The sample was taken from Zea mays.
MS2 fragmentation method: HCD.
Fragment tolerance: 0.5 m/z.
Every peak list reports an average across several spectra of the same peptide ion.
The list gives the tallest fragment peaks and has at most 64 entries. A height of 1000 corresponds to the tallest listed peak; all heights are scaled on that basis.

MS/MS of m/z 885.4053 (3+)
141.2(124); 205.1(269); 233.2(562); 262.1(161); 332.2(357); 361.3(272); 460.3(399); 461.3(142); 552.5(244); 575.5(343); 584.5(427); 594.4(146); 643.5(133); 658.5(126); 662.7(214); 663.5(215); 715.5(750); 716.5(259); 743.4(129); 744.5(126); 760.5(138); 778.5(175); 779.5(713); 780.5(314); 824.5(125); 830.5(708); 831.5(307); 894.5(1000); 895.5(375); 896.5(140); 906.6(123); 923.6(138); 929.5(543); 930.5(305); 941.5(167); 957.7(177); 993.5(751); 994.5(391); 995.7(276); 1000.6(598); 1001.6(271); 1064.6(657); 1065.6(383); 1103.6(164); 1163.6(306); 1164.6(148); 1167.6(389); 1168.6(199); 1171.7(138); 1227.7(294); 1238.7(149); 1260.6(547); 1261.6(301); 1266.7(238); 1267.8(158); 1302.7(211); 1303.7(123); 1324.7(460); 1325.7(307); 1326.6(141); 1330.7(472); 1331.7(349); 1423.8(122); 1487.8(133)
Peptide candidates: {"M[Oxidation]GGGAIALHVEDYPYAVDGM[Oxidation]DVWR": 0.99}
Modifications: oxidation on M1 and oxidation on M20 | Bonds covered: 13 of 23 | Order not shown by the fragments: M1-G2, G4-H9, E11-D12, G19-D21, W23-R24
Peak annotations: {"361.3": "y2+", "460.3": "y3+", "779.5": "y6+", "894.5": "y7+", "993.5": "y8+", "1064.6": "y9+", "1227.7": "y10+", "1324.7": "y11+", "1487.8": "y12+", "205.1": "b2+", "262.1": "b3+", "824.5": "b9+", "923.6": "b10+", "1167.6": "b12+", "584.5": "b12++", "1330.7": "b13+", "929.5": "b18-H2O++", "575.5": "y4+ or b12-H2O++", "461.3": "y3+ isotope", "780.5": "y6+ isotope", "895.5": "y7+ isotope", "994.5": "y8+ isotope", "1065.6": "y9+ isotope", "1325.7": "y11+ isotope", "1331.7": "b13+ isotope"}